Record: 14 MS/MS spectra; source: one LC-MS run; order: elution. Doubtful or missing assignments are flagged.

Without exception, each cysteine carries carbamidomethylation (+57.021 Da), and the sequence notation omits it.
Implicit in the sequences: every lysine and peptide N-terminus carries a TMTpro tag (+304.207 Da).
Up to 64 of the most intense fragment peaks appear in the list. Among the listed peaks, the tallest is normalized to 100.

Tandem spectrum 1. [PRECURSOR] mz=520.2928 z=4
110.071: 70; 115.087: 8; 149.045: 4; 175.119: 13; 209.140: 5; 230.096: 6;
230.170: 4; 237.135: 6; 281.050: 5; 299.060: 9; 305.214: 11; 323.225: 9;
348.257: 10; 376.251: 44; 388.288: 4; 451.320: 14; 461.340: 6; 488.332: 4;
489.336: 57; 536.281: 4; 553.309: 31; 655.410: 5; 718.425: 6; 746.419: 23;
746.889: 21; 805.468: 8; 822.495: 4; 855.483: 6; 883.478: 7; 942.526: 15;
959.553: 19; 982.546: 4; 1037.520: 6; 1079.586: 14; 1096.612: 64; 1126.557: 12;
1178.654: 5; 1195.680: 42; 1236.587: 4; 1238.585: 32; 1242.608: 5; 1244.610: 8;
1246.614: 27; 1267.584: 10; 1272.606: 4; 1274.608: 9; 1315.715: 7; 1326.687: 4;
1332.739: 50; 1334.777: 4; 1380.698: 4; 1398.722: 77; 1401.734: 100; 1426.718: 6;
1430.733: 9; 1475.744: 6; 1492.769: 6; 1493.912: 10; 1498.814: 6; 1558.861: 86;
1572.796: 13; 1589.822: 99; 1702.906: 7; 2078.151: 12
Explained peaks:
| m/z | ion |
|---|---|
| 175.119 | y1 +R |
| 553.309 | y5 |
| 822.495 | y7 +LR |
| 959.553 | y8 +H |
| 1096.612 | y9 +H |
| 1195.680 | y10 +V |
| 1332.739 | y11 +H |
| 1492.769 | y12 +C |
| 746.889 | y12++ |
| 1589.822 | y13 +P |
| 1702.906 | y14 +I |
| 376.251 | b1 +A |
| 489.336 | b2 +I |
| 746.419 | b4 +PC |
| 883.478 | b5 +H |
| 982.546 | b6 +V |
| 536.281 | y5-NH3 |
| 805.468 | y7-NH3 |
| 942.526 | y8-NH3 |
| 1079.586 | y9-NH3 |
| 1178.654 | y10-NH3 |
| 1315.715 | y11-NH3 |
| 1475.744 | y12-NH3 |
| 1572.796 | y13-NH3 |
| 348.257 | a1 |
| 461.340 | a2 |
| 718.425 | a4 |
| 855.483 | a5 |
| 2078.151 | prec |
| 209.140 | HV-CO internal |
| 237.135 | HV internal |
| 110.071 | immonium H |
| 305.214 | tag ion |
Best match: AIPCHVHHLRPPPSR
Confidence: 99%
Modifications: only the fixed ones | Formula: C86[13C]7H149N29[15N]2O21S | Theoretical neutral mass: 2077.1441 Da | Cleavages seen: 10 of 14 | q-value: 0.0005 | Source protein: Brevican core protein (Bcan, P55068) | Order not shown by the fragments: L9-R10, P11-S14

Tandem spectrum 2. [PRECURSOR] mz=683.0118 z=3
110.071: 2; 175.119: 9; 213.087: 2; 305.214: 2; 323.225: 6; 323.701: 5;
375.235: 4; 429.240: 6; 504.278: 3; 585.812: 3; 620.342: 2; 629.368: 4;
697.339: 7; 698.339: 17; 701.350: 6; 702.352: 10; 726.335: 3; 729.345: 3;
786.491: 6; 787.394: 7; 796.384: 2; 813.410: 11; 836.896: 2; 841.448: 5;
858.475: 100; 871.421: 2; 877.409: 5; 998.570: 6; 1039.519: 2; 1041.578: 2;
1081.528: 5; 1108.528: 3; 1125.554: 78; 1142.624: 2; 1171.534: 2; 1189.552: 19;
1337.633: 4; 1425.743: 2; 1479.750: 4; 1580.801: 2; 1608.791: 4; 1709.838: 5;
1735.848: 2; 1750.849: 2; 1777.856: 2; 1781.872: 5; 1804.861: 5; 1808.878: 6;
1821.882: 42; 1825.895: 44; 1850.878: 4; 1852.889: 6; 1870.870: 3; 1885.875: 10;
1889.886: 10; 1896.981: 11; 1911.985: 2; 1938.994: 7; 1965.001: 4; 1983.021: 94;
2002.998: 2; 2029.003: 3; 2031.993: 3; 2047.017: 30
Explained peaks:
| m/z | ion |
|---|---|
| 175.119 | y1 +R |
| 375.235 | y3 +TV |
| 504.278 | y4 +E |
| 877.409 | y7 +PM(ox)E |
| 1189.552 | y10 +PNT |
| 323.701 | b3++ +ANR |
| 858.475 | b5 +PD |
| 585.812 | b8++ +PNT |
| 836.896 | b12++ |
| 813.410 | y7-CH4SO |
| 1125.554 | y10-CH4SO |
| 1171.534 | y10-H2O |
| 1337.633 | y12-CH4SO |
| 629.368 | b3-NH3 |
| 841.448 | b5-NH3 |
| 1479.750 | b11-CH4SO |
| 1608.791 | b12-CH4SO |
| 1709.838 | b13-CH4SO |
| 2047.017 | prec |
| 305.214 | tag ion |
Best match: ANRPDPNTPM(ox)EETVR
Confidence: 80%

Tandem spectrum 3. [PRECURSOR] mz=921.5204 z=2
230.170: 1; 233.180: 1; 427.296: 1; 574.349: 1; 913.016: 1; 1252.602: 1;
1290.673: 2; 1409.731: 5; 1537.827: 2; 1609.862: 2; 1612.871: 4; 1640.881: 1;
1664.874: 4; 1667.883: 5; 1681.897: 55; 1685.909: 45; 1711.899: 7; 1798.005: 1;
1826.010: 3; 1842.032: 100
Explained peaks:
| m/z | ion |
|---|---|
| 1290.673 | b5 |
| 913.016 | prec-NH3++ |
| 1842.032 | prec |
Best match: KNQCETK plus a sodium ion in place of a proton (+21.982 Da), site not determined
Confidence: 40%

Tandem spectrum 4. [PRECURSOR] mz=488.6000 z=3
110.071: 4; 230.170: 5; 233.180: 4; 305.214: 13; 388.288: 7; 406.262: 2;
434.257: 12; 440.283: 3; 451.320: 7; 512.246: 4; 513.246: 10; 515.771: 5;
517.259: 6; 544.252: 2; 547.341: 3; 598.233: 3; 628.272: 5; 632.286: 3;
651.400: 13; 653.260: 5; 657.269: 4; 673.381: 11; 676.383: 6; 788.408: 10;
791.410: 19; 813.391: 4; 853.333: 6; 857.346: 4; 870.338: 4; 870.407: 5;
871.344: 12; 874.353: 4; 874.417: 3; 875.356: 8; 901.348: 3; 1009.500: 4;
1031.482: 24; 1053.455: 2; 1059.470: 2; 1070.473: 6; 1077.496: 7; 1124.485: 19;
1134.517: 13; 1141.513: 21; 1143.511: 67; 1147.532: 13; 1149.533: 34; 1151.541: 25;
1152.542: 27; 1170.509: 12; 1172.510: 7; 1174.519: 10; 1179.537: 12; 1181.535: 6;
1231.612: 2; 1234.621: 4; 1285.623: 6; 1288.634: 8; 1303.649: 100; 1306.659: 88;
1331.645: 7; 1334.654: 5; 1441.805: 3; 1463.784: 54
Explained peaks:
| m/z | ion |
|---|---|
| 451.320 | y1 +K |
| 651.400 | y3 +AE |
| 788.408 | y4 +D(na) |
| 515.771 | y6++ +IE |
| 434.257 | b1 +E |
| 547.341 | b2 +I |
| 676.383 | b3 +E |
| 813.391 | b4 +D(na) |
| 406.262 | a1 |
| 1463.784 | prec |
| 305.214 | tag ion |
Best match: EIEDAEK + a sodium ion in place of a proton (+21.982 Da) (site open)
Confidence: 35%
Lower-ranked matches: ELEDAEK + a sodium ion in place of a proton (+21.982 Da) (site open) 5%
The I/L forms fit the peaks equally well.

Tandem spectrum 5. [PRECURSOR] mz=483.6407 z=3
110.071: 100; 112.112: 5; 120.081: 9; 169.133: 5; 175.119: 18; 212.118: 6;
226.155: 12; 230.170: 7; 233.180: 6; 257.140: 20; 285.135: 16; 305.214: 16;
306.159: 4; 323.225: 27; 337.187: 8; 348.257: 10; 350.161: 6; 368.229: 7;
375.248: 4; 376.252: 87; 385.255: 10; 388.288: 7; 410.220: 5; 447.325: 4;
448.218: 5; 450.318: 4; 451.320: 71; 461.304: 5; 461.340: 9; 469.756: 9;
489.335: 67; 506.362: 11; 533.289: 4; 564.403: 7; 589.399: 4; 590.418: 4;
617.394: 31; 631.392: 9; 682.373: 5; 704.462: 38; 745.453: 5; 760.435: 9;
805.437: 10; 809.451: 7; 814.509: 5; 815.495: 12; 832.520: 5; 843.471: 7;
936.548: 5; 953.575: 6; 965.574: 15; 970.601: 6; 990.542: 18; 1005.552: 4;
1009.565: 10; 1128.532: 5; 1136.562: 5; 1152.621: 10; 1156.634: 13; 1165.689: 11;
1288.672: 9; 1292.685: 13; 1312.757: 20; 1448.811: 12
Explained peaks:
| m/z | ion |
|---|---|
| 451.320 | y1 +K |
| 564.403 | y2 +I |
| 704.462 | y4 +GT(-h2o) |
| 832.520 | y5 +Q |
| 376.252 | b1 +A |
| 489.335 | b2 +I |
| 617.394 | b3 +Q |
| 745.453 | b4 +Q |
| 814.509 | y5-H2O |
| 815.495 | y5-NH3 |
| 348.257 | a1 |
| 461.340 | a2 |
| 589.399 | a3 |
| 305.214 | tag ion |
Best match: AIQQGT(-h2o)IK
Confidence: 90%
Modifications: dehydration on T6 | Formula: C53[13C]14H115N13[15N]4O17 | Theoretical neutral mass: 1447.9008 Da | Cleavages seen: 6 of 7 | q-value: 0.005 | Source protein: Retinoid-inducible serine carboxypeptidase (Scpep1, Q920A6) | Order not shown by the fragments: G5-T6

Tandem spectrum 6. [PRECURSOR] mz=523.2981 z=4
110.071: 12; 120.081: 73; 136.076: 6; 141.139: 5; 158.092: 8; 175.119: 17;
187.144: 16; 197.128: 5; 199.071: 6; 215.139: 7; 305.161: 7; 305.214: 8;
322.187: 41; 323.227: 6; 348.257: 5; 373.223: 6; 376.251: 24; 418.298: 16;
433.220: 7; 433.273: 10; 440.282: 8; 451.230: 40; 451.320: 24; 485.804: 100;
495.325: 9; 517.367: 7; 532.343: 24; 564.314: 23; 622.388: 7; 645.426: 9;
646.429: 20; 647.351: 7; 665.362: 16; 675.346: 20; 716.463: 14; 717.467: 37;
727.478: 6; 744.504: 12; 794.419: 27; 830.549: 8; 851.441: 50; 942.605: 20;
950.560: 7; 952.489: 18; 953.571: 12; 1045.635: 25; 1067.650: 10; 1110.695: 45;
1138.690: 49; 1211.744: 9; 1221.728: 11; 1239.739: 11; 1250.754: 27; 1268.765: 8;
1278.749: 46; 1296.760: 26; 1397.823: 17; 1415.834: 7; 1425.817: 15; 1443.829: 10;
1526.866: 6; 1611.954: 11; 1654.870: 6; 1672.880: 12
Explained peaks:
| m/z | ion |
|---|---|
| 175.119 | y1 +R |
| 322.187 | y2 +F |
| 451.230 | y3 +E |
| 564.314 | y4 +L |
| 647.351 | y5 +T(-h2o) |
| 794.419 | y6 +F |
| 851.441 | y7 +G |
| 952.489 | y8 +T |
| 1672.880 | y15 |
| 418.298 | b1 +L |
| 517.367 | b2 +V |
| 744.504 | b4 +AR |
| 485.804 | b6++ +PE |
| 1067.650 | b7 +P |
| 1138.690 | b8 +A |
| 1239.739 | b9 +T |
| 1296.760 | b10 +G |
| 1443.829 | b11 +F |
| 1526.866 | b12 +T(-h2o) |
| 158.092 | y1-NH3 |
| 305.161 | y2-NH3 |
| 433.220 | y3-H2O |
| 1654.870 | y15-H2O |
| 727.478 | b4-NH3 |
| 953.571 | b6-NH3 |
| 1221.728 | b9-H2O |
| 1278.749 | b10-H2O |
| 1425.817 | b11-H2O |
| 1110.695 | a8 |
| 1211.744 | a9 |
| 1268.765 | a10 |
| 1415.834 | a11 |
| 197.128 | T(-h2o)L internal |
| 120.081 | immonium F |
| 305.214 | tag ion |
Best match: LVARPEPATGFT(-h2o)LEFR
Confidence: 80%

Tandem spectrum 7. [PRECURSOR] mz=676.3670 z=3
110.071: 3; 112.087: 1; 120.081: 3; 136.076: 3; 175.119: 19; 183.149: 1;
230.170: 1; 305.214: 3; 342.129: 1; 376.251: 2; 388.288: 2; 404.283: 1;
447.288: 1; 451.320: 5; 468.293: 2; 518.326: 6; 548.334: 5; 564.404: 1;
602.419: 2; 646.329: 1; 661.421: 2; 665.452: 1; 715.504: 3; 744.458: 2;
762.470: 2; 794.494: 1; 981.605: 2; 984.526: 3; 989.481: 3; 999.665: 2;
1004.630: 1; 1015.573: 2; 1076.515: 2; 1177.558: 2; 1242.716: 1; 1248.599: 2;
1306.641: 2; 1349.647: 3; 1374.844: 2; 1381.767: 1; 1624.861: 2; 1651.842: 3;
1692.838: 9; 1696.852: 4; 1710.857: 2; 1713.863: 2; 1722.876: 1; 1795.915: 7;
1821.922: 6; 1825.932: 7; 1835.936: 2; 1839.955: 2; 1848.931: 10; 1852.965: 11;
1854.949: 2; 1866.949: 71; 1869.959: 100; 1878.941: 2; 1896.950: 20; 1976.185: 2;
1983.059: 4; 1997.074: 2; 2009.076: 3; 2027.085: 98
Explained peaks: no assignments
Best match: no reliable match

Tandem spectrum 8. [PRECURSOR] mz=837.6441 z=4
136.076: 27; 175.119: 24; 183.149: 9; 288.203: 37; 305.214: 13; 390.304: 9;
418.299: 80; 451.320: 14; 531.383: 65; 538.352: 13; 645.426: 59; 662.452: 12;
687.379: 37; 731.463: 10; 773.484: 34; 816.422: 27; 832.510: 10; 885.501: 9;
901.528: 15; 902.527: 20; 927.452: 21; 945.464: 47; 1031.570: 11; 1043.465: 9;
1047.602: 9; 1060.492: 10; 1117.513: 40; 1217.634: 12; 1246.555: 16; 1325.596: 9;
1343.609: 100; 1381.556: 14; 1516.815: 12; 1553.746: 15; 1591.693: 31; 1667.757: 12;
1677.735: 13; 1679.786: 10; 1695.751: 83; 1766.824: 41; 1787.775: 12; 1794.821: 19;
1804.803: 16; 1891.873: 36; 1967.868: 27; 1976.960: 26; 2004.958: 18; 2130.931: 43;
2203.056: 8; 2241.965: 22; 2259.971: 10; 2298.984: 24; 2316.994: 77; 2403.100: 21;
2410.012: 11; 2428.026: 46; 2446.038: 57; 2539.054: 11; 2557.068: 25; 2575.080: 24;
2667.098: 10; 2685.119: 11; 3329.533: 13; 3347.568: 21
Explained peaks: no assignments
Best match: unknown

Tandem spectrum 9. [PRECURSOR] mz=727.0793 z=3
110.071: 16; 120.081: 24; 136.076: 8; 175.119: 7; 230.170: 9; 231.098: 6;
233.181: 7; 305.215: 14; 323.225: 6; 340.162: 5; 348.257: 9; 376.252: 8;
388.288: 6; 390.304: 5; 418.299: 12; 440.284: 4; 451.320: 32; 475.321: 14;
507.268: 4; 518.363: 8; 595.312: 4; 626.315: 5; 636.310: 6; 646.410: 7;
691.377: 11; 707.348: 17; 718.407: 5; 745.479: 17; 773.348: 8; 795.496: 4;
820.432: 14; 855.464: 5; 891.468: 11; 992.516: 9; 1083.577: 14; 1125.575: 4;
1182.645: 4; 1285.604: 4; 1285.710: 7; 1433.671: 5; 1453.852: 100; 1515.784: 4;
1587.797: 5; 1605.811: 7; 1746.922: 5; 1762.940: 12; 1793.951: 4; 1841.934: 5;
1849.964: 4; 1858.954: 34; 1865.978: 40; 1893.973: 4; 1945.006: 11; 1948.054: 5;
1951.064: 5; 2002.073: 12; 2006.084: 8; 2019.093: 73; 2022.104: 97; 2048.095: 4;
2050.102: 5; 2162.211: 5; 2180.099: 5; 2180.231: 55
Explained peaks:
| m/z | ion |
|---|---|
| 175.119 | y1 +R |
| 418.299 | b1 +L |
| 475.321 | b2 +G |
| 390.304 | a1 |
| 120.081 | immonium F |
| 305.215 | tag ion |
Best match: LGVAGLREACARFLEGR
Confidence: 25%
Lower-ranked matches: ISFLENNLEQLTK, carrying a sodium ion in place of a proton (+21.982 Da) at an undetermined site 10%
Different peptides fit this precursor.

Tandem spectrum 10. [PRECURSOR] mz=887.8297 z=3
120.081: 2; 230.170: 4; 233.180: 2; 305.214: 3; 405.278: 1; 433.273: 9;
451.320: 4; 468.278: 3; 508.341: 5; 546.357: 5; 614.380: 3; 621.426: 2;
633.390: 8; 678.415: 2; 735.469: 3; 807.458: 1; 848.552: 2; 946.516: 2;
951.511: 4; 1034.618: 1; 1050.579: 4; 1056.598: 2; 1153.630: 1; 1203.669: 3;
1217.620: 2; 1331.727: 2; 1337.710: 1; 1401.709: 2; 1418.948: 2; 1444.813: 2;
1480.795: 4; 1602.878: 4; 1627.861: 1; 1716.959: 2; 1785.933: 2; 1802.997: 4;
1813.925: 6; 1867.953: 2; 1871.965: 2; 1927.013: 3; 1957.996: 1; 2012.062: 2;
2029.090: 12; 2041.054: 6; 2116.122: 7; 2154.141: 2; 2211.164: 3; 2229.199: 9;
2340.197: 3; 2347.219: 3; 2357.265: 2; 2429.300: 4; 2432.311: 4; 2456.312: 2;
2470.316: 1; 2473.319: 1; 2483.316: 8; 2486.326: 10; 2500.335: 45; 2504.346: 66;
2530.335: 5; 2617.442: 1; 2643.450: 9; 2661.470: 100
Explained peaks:
| m/z | ion |
|---|---|
| 451.320 | y1 +K |
| 508.341 | y2 +G |
| 621.426 | y3 +L |
| 735.469 | y4 +N |
| 848.552 | y5 +L |
| 1056.598 | y7 +GE(na) |
| 1203.669 | y8 +F |
| 1331.727 | y9 +Q |
| 1444.813 | y10 +L |
| 1602.878 | y12 +GT |
| 1802.997 | y14 +SL |
| 2029.090 | y16 +PE |
| 2116.122 | y17 +S |
| 2229.199 | y18 +L |
| 433.273 | b1 +Q |
| 546.357 | b2 +L |
| 633.390 | b3 +S |
| 946.516 | b6 +PES |
| 1813.925 | b14 |
| 1927.013 | b15 +L |
| 2041.054 | b16 +N |
| 2154.141 | b17 +L |
| 2211.164 | b18 +G |
| 2012.062 | y16-NH3 |
| 405.278 | a1 |
| 1785.933 | a14 |
| 2661.470 | prec |
| 120.081 | immonium F |
| 305.214 | tag ion |
Best match: QLSPESLGTLQFGELNLGK + a sodium ion in place of a proton (+21.982 Da) (site open)
Confidence: 90%

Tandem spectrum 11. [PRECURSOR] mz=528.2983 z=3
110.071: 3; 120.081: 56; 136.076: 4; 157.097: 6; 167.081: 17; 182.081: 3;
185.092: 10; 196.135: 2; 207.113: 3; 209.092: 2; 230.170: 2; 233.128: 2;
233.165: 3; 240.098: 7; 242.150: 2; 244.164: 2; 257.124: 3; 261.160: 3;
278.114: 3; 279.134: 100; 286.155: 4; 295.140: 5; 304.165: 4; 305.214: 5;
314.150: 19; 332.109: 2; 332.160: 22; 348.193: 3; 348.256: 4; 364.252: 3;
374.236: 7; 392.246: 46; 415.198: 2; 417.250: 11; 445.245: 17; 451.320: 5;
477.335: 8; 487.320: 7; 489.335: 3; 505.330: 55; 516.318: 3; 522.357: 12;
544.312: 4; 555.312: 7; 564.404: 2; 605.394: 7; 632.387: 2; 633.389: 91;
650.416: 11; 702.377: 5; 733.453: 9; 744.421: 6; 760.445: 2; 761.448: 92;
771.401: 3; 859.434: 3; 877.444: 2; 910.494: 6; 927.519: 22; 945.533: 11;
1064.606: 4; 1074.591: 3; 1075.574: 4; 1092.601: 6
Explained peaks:
| m/z | ion |
|---|---|
| 182.081 | y1 +Y |
| 279.134 | y2 +P |
| 392.246 | b1 +S |
| 505.330 | b2 +L |
| 633.389 | b3 +Q |
| 761.448 | b4 +Q |
| 945.533 | b6 +PS |
| 1092.601 | b7 +F |
| 487.320 | b2-H2O |
| 744.421 | b4-NH3 |
| 927.519 | b6-H2O |
| 1074.591 | b7-H2O |
| 1075.574 | b7-NH3 |
| 364.252 | a1 |
| 477.335 | a2 |
| 605.394 | a3 |
| 733.453 | a4 |
| 1064.606 | a7 |
| 157.097 | PS-CO internal |
| 167.081 | PS-H2O internal |
| 185.092 | PS internal |
| 233.165 | FL-CO internal |
| 242.150 | LQ internal |
| 257.124 | QQ internal |
| 261.160 | FL internal |
| 314.150 | PSF-H2O internal |
| 332.160 | PSF internal |
| 348.193 | SFL internal |
| 445.245 | PSFL internal |
| 544.312 | PSFLV internal |
| 120.081 | immonium F |
| 136.076 | immonium Y |
| 305.214 | tag ion |
Best match: SLQQPSFLVPY
Confidence: 99%
Modifications: only the fixed ones | Formula: C69[13C]7H116N14[15N]2O20 | Theoretical neutral mass: 1581.8727 Da | Cleavages seen: 8 of 10 | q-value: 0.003 | Order not shown by the fragments: P5-S6, L8-V9

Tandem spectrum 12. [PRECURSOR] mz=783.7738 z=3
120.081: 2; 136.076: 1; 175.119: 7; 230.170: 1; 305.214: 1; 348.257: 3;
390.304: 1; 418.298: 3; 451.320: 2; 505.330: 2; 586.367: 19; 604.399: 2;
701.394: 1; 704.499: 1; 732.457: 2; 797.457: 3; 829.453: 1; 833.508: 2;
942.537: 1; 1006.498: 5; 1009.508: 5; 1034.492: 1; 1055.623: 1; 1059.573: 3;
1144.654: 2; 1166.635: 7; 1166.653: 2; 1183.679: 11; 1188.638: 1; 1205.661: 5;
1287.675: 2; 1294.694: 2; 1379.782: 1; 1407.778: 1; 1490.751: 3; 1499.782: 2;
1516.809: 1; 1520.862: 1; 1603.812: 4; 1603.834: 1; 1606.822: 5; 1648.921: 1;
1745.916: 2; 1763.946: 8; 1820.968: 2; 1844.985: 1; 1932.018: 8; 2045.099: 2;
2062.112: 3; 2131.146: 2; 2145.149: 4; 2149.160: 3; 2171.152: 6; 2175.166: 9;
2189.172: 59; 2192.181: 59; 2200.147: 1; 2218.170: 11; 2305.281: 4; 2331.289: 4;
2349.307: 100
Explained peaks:
| m/z | ion |
|---|---|
| 175.119 | y1 +R |
| 586.367 | y5 |
| 701.394 | y6 +D |
| 829.453 | y7 +Q |
| 942.537 | y8 +L |
| 1055.623 | y9 +L |
| 1183.679 | y10 +Q |
| 1516.809 | y13 +PVD(na) |
| 1745.916 | y15 +QT |
| 1844.985 | y16 +V |
| 1932.018 | y17 +S |
| 418.298 | b1 +I |
| 505.330 | b2 +S |
| 604.399 | b3 +V |
| 732.457 | b4 +Q |
| 833.508 | b5 +T |
| 1166.635 | b8 +PVD(na) |
| 1294.694 | b9 +Q |
| 1407.778 | b10 +L |
| 1520.862 | b11 +L |
| 1648.921 | b12 +Q |
| 1763.946 | b13 +D |
| 1820.968 | b14 +G |
| 2062.112 | b16 +LQ |
| 1166.653 | y10-NH3 |
| 1499.782 | y13-NH3 |
| 2045.099 | b16-NH3 |
| 390.304 | a1 |
| 1379.782 | a10 |
| 2349.307 | prec |
| 305.214 | tag ion |
Best match: ISVQTPVDQLLQDGLQLR and a sodium ion in place of a proton (+21.982 Da), position not fixed by the fragments
Confidence: 90%

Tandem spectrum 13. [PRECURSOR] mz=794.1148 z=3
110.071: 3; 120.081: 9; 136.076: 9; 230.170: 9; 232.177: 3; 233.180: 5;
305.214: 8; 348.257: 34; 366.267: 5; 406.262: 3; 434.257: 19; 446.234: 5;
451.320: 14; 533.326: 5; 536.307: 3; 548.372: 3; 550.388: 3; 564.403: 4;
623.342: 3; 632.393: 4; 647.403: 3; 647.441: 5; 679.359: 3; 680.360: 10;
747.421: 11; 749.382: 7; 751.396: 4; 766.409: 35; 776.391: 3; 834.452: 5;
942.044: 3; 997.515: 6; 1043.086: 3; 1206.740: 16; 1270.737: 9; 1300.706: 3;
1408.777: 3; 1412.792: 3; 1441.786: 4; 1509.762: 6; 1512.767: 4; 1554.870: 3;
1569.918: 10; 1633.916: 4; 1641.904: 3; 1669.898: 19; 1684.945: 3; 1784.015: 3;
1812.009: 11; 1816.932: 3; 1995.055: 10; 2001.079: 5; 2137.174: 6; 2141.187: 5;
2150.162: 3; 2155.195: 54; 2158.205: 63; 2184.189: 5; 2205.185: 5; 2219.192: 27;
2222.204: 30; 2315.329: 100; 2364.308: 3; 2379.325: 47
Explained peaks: no assignments
Best match: no reliable match

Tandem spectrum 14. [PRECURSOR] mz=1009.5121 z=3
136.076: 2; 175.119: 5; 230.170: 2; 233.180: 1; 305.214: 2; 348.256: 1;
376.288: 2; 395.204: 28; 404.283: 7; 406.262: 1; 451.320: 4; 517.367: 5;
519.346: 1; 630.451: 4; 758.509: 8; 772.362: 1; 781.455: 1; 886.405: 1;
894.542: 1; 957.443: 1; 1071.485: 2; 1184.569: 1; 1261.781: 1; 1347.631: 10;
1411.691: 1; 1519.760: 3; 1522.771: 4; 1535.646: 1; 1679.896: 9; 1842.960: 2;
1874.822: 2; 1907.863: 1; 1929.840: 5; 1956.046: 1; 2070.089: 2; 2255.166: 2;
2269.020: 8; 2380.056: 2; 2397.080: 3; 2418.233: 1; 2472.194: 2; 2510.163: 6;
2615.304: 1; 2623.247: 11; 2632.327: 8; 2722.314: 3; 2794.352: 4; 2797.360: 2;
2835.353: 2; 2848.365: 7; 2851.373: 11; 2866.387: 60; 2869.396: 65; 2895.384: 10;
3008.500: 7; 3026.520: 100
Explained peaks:
| m/z | ion |
|---|---|
| 175.119 | y1 +R |
| 395.204 | y3 +GY |
| 772.362 | y6 +YVD |
| 886.405 | y7 +N |
| 957.443 | y8 +A |
| 1071.485 | y9 +N |
| 1184.569 | y10 +I |
| 1347.631 | y11 +Y |
| 1907.863 | y17 |
| 2269.020 | y20 +PLE(na) |
| 2397.080 | y21 +Q |
| 2510.163 | y22 +L |
| 2623.247 | y23 +I |
| 404.283 | b1 +V |
| 517.367 | b2 +I |
| 630.451 | b3 +L |
| 758.509 | b4 +Q |
| 1679.896 | b13 |
| 1842.960 | b14 +Y |
| 1956.046 | b15 +I |
| 2070.089 | b16 +N |
| 2255.166 | b18 +AN |
| 2418.233 | b19 +Y |
| 2632.327 | b21 +VD |
| 2380.056 | y21-NH3 |
| 2615.304 | b21-NH3 |
| 376.288 | a1 |
| 3026.520 | prec |
| 136.076 | immonium Y |
| 305.214 | tag ion |
Best match: VILQPLEGIMGSDYINANYVDGYR, carrying a sodium ion in place of a proton (+21.982 Da) at an undetermined site
Confidence: 90%

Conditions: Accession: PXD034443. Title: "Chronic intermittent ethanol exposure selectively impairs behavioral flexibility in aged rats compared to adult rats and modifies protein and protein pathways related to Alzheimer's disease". The sample derives from Rattus norvegicus. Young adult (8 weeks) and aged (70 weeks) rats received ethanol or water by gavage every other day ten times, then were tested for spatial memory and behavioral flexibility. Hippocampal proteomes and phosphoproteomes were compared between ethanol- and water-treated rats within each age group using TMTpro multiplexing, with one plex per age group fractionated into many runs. Sample conditions: material: hippocampus; time: aged (70 weeks old at start); tmt mix: ethanol gavage and water gavage rats; fraction: 10. The peptides come from proteins digested with trypsin. Instrument | Q Exactive HF.